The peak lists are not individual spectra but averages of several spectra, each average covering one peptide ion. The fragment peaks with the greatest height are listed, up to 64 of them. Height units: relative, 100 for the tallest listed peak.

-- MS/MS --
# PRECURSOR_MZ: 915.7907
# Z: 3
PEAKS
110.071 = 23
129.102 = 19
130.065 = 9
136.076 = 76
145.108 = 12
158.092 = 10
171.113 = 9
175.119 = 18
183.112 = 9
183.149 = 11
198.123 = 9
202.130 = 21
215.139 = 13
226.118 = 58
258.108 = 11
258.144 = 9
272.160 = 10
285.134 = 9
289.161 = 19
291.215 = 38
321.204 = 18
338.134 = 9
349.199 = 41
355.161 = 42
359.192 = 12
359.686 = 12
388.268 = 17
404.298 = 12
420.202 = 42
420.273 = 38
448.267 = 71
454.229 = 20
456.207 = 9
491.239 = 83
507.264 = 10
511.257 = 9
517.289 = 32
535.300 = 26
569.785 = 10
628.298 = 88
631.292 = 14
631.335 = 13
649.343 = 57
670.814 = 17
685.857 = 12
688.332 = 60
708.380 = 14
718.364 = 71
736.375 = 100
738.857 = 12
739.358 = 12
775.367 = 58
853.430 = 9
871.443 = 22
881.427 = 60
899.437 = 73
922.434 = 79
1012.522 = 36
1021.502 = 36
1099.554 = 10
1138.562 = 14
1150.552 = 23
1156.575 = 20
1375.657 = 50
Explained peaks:
110.071 imm H
136.076 imm Y
145.108 intact tag
158.092 y1-NH3
171.113 int(GL)
175.119 y1
198.123 int(PQ-CO)
202.130 b1
215.139 int(LT)
226.118 int(PQ)
258.108 int(QE)
258.144 int(LSG)
272.160 int(GLT)
285.134 int(FH)
289.161 y3
321.204 a2
349.199 b2
355.161 int(PQE)
359.192 int(SGLT)
420.202 y4
420.273 a3
448.267 b3
454.229 int(PQEV)
456.207 int(TPQE)
491.239 y5
511.257 y9 2+
517.289 b4-H2O
535.300 b4
628.298 y6
631.292 y11-NH3 2+
631.335 b5-H2O
649.343 b5
688.332 y12 2+
708.380 a6
718.364 b6-H2O
736.375 b6
738.857 y13 2+
739.358 y13 2+ isotope
775.367 y7
871.443 a7
881.427 b7-H2O
899.437 b7
922.434 y8
1012.522 b8
1021.502 y9
1099.554 b9
1138.562 b10-H2O
1150.552 y10
1156.575 b10
1375.657 y12
Match: (+144.10)-GFVSNSYLSGLTPQEVFFHAMGGR
Estimated confidence: 99%
Other contenders: none
Modified residues: an iTRAQ 4-plex tag on the N-terminus | Chemical formula: C122[13C]3H185N32[15N]O35S

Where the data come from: The sample under study is from Plasmodium falciparum. Method used for fragmentation: HCD.